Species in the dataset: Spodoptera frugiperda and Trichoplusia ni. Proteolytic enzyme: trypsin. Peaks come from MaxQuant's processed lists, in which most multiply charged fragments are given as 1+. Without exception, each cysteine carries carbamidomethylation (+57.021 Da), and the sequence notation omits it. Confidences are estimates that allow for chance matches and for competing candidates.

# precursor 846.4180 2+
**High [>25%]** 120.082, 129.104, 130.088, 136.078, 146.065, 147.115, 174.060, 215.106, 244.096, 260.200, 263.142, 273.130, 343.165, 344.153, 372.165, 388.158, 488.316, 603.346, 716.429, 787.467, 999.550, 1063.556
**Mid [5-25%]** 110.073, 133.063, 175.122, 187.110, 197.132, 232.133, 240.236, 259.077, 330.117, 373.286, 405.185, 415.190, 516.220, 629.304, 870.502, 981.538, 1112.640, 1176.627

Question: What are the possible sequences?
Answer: [Acetyl]-MVDQIEM[Oxidation]ALDDIIK - confident

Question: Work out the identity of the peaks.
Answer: 129.104 is y1-H2O | 130.088 is y1-NH3 | 146.065 is a1 | 147.115 is y1 | 174.060 is b1 | 187.110 is int. VD-CO | 215.106 is int. VD | 244.096 is int. DQ | 260.200 is y2 | 273.130 is b2 | 343.165 is int. VDQ | 373.286 is y3 | 388.158 is b3 | 415.190 is int. ALDD | 488.316 is y4 | 516.220 is b4 | 603.346 is y5 | 629.304 is b5 | 716.429 is y6 | 787.467 is y7 | 870.502 is y8-CH4SO | 999.550 is y9-CH4SO | 1063.556 is y9 | 1112.640 is y10-CH4SO | 1176.627 is y10

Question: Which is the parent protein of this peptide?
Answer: SFRICE_022492 (SFRICE_022492, A0A2H1X3F8, Spodoptera frugiperda), residues 1 to 14; the same sequence is also encoded elsewhere (other genes: 2).